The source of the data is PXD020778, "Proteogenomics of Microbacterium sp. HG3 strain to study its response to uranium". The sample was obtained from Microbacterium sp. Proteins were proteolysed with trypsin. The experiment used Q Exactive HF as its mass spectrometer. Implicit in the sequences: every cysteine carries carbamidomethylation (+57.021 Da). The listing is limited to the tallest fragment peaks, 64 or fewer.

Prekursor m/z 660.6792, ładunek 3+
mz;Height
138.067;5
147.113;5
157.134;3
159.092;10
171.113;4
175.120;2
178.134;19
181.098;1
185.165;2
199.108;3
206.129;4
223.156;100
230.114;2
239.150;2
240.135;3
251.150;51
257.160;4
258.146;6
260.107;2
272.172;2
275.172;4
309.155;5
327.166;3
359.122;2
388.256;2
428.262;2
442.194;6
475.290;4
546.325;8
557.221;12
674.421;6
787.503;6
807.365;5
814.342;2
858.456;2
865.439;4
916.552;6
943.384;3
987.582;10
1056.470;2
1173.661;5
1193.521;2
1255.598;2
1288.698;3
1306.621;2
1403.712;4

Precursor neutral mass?
1979.016 Da = 3 × (m/z − 1.00728).

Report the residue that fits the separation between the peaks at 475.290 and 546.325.
A gap of 71.035 fits alanine (A), residue mass 71.037.

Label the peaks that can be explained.
147.113 y1 +K, 275.172 y2 +Q, 388.256 y3 +I, 475.290 y4 +S, 546.325 y5 +A, 674.421 y6 +K, 787.503 y7 +L, 916.552 y8 +E, 987.582 y9 +A, 1173.661 y10 +W, 1288.698 y11 +D, 1403.712 y12 +D, 865.439 y15²⁺ +PTQ, 251.150 b2 +HI, 807.365 b7, 1193.521 b10 +WAE, 1306.621 b11 +L, 257.160 y2-H2O, 258.146 y2-NH3, 223.156 a2, 171.113 internal PT-CO, 181.098 internal PT-H2O, 199.108 internal PT, 230.114 internal TQ, 309.155 internal PTQ-H2O, 327.166 internal PTQ, 359.122 internal QDD, 442.194 internal PTQD, 557.221 internal PTQDD, 159.092 imm. W

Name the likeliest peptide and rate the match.
HIPTQDDWAELKASIQK
How sure: very high, 99%

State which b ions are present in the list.
b2, b7, b10 and b11.